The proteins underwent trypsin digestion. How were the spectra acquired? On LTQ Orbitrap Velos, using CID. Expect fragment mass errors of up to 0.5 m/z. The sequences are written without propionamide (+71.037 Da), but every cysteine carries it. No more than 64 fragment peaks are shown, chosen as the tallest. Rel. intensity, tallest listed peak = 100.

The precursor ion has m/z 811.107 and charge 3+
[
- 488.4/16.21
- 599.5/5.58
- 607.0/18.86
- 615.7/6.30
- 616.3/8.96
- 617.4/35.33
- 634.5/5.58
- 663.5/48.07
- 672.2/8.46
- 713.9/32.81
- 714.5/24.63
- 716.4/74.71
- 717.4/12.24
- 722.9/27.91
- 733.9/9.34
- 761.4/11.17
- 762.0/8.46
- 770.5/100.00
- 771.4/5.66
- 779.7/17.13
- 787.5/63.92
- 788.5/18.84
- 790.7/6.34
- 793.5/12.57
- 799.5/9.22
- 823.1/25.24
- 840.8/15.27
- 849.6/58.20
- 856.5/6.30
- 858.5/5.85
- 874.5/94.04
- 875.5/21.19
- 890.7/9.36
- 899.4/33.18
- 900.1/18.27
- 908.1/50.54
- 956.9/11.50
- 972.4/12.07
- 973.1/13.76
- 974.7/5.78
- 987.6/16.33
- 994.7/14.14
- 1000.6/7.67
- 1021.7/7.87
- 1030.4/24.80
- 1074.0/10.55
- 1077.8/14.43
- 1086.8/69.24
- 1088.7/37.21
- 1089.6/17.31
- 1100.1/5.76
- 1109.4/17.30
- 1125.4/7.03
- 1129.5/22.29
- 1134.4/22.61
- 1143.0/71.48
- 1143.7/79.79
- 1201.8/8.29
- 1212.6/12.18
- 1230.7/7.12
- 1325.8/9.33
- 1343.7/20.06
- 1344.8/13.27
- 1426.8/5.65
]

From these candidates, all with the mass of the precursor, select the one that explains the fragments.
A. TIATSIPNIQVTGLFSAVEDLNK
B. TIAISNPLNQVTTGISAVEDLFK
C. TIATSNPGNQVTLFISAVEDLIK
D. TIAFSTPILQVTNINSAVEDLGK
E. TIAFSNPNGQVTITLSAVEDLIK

Final answer: E, TIAFSNPNGQVTITLSAVEDLIK.

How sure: 0.99
Fragment ions: y4 = 488.4; y5 = 617.4; y6 = 716.4; y7 = 787.5; y8 = 874.5; y9 = 987.6; y10 = 1088.7; y11 = 1201.8; y17^2+ = 899.4; y18^2+ = 956.9; y20^2+ = 1074.0; y21^2+ = 1109.4; b11 = 1129.5; b12 = 1230.7; b12^2+ = 615.7; b13 = 1343.7; b14^2+ = 722.9; b15^2+ = 779.7; b16^2+ = 823.1; b17^2+ = 858.5; b18^2+ = 908.1; b19^2+ = 972.4; b21^2+ = 1086.8; b22^2+ = 1143.0; y5-18 = 599.5; y8-18 = 856.5; y21-18^2+ = 1100.1; b12-18 = 1212.6; b12-18^2+ = 607.0; b13-18^2+ = 663.5; b14-18 = 1426.8; b14-18^2+ = 713.9; b17-18^2+ = 849.6; b20^2+ or b10 = 1030.4; y6 iso1 = 717.4; y7 iso1 = 788.5; y8 iso1 = 875.5; y10 iso1 = 1089.6; b13 iso1 = 1344.8